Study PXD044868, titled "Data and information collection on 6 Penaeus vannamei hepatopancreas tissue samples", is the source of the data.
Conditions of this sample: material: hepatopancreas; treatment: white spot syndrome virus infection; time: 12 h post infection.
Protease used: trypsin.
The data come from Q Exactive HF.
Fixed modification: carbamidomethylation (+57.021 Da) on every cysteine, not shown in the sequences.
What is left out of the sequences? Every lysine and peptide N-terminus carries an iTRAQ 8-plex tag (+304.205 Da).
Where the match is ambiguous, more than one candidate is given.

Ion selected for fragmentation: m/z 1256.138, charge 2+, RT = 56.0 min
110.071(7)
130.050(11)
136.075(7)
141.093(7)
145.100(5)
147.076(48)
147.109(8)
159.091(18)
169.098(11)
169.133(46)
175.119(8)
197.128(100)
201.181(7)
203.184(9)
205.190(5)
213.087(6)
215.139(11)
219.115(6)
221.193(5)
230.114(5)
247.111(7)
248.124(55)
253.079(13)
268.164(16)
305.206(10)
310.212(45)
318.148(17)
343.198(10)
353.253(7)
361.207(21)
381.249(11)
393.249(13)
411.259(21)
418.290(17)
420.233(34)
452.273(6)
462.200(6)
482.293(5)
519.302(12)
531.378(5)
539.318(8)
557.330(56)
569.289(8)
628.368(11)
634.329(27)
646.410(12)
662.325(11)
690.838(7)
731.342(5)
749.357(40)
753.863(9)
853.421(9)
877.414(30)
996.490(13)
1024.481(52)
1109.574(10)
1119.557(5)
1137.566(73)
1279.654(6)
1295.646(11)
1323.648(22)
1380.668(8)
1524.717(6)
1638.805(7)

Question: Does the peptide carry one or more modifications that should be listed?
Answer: Yes, the peptide has oxidation on M13.

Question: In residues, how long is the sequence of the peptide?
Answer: Residues: 20.

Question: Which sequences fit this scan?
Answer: DVDDQFLWGSGLM(ox)VAPVITQ
Reliability: 99%

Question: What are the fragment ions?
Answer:
147.08	y1
248.12	y2
361.21	y3
557.33	y5
628.37	y6
420.23	b1
519.30	b2
634.33	b3
749.36	b4
877.41	b5
1024.48	b6
1137.57	b7
1323.65	b8
1380.67	b9
1524.72	b11
130.05	y1-NH3
230.11	y2-H2O
343.20	y3-H2O
539.32	y5-H2O
731.34	b4-H2O
1119.56	b7-H2O
996.49	a6
1109.57	a7
1295.65	a8
169.10	int(AP)
169.13	int(PV-CO)
197.13	int(PV)
215.14	int(IT)
219.12	int(M(ox)V-CO)
247.11	int(M(ox)V)
268.16	int(VAP)
310.21	int(PVI)
318.15	int(GLM(ox))
381.25	int(APVI)
411.26	int(PVIT)
159.09	imm(W)